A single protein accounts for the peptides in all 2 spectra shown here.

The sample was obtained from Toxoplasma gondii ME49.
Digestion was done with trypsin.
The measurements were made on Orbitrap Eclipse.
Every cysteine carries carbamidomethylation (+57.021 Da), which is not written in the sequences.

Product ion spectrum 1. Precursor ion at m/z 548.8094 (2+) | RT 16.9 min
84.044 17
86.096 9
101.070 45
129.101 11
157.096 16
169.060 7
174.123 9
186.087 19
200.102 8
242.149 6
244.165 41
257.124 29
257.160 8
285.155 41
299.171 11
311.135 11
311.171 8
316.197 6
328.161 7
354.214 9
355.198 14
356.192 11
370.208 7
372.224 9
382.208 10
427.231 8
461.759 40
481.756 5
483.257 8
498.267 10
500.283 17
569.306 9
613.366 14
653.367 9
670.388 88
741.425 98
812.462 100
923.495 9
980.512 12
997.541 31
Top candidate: VGQAAGLQQPK
Conf.: 99%
Peaks accounted for:
ion	m/z
immonium Q-NH3	84.04
immonium L/I	86.10
immonium Q	101.07
a2	129.10
b2	157.10
GQ internal	186.09
QA internal	200.10
LQ internal	242.15
y2	244.17
QQ internal	257.12
a3	257.16
b3	285.16
GLQ internal	299.17
GQAA internal	328.16
y3-H2O	354.21
y3-NH3	355.20
b4	356.19
LQQ internal	370.21
y3	372.22
b5	427.23
y4-NH3	483.26
y4	500.28
y5	613.37
y6-NH3	653.37
y6	670.39
y7	741.43
y8	812.46
y9-NH3	923.50
y10-NH3	980.51
y10	997.54

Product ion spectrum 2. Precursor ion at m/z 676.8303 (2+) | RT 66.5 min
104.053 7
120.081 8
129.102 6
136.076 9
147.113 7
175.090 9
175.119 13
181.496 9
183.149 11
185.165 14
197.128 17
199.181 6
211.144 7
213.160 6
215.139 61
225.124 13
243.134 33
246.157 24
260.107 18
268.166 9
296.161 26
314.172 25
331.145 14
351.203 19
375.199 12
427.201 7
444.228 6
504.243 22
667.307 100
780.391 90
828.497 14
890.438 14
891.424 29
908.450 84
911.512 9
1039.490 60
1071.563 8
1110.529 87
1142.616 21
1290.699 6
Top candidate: ELAMQIYEEAR
Conf.: 99%
Peaks accounted for:
ion	m/z
immonium M	104.05
immonium Y	136.08
y1	175.12
a2	215.14
b2-H2O	225.12
b2	243.13
y2	246.16
MQ internal	260.11
b3-H2O	296.16
b3	314.17
AMQ internal	331.15
y3	375.20
b4-H2O	427.20
LAMQ internal	444.23
y4	504.24
y5	667.31
y6	780.39
y7-H2O	890.44
y7-NH3	891.42
y7	908.45
y8	1039.49
y9	1110.53

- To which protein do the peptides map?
  RNA helicase (DDX3X, A0A125YSI7).

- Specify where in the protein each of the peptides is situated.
  VGQAAGLQQPK (19-29), ELAMQIYEEAR (328-338).

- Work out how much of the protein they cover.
  Covered: 22 of 734 residues = 3%.